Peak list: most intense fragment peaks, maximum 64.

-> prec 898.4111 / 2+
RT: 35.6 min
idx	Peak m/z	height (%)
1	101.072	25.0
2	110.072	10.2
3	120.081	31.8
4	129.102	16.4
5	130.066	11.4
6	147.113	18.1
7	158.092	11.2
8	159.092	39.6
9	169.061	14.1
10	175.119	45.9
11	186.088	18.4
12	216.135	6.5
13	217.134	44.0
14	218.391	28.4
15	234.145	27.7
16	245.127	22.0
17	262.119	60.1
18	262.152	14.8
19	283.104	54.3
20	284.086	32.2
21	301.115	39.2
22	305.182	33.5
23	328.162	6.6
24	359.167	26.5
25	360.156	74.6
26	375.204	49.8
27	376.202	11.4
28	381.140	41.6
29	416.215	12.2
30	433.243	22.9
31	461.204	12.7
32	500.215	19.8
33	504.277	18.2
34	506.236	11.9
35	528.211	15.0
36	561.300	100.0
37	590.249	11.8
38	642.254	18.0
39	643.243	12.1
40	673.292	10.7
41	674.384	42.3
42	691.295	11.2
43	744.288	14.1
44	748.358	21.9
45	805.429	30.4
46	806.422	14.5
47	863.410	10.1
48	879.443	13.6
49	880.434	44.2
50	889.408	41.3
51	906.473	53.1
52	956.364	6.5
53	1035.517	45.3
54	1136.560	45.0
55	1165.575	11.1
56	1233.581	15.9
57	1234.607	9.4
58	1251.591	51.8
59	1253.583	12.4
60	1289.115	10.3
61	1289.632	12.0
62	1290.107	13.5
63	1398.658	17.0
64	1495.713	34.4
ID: QGDPFDTETMIGAQASK
How sure: near certain
Mods: none
Elemental formula: C75H118N20O29S
Theoretical neutral mass: 1794.8094 Da
Error: -1.0 ppm
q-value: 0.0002
Precursor neutral mass: 1794.808 Da
Order not fixed by the main ion series: Q1-G2
Interpreted peaks: 147.113: y1, 234.145: y2, 305.182: y3, 433.243: y4, 504.277: y5, 561.300: y6, 674.384: y7, 805.429: y8, 906.473: y9, 1035.517: y10, 1136.560: y11, 1251.591: y12, 1398.658: y13, 1495.713: y14, 748.358: y14^2, 186.088: b2, 301.115: b3, 129.102: y1-H2O, 216.135: y2-H2O, 416.215: y4-NH3, 1233.581: y12-H2O, 169.061: b2-NH3, 283.104: b3-H2O, 284.086: b3-NH3, 381.140: b4-NH3, 528.211: b5-NH3, 642.254: b6-H2O, 643.243: b6-NH3, 744.288: b7-NH3, 101.072: a1, 158.092: a2, 889.408: parent-H2O^2, 217.134: internal PF-CO, 245.127: internal PF, 328.162: internal GAQA, 360.156: internal DPF, 461.204: internal PFDT, 590.249: internal PFDTE, 691.295: internal PFDTET, 120.081: F immonium

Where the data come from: Proteins were proteolysed with trypsin. The mass spectrometer used for acquisition was Q Exactive.